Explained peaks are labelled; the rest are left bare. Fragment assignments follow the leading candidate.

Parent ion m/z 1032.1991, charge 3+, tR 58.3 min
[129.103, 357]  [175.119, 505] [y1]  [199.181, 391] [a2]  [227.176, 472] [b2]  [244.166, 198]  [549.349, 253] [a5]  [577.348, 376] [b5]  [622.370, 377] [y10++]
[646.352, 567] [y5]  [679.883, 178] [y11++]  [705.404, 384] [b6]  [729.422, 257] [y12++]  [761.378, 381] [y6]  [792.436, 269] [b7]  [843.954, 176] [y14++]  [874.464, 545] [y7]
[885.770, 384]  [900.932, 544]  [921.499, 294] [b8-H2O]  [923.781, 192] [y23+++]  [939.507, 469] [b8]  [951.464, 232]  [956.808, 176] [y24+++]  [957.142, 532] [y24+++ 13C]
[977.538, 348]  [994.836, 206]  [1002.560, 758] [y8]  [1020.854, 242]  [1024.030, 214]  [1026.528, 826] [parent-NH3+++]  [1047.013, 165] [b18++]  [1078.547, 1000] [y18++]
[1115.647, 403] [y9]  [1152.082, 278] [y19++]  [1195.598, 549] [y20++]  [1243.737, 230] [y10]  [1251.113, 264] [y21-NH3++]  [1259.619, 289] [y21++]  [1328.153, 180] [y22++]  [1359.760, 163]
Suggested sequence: ILVNHQSFPNEENDVDKIKLDQETLR
Chance of being right: 99%
Modified residues: none | Formula: C134H216N38O46 | Calculated mass: 3093.5731 Da | Matched intensity: 80% | From protein: Ras-related protein Rab-32 (RAB32, Q13637) | Protein positions: 192-217 | Species: Homo sapiens | Measured neutral mass: 3093.575 Da

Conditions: Sample origin: Homo sapiens. Experimental condition: material: kidney tissue; method: LC-MS/MS, Q Exactive HF. Digestion enzyme: trypsin. The spectra were recorded with HCD fragmentation.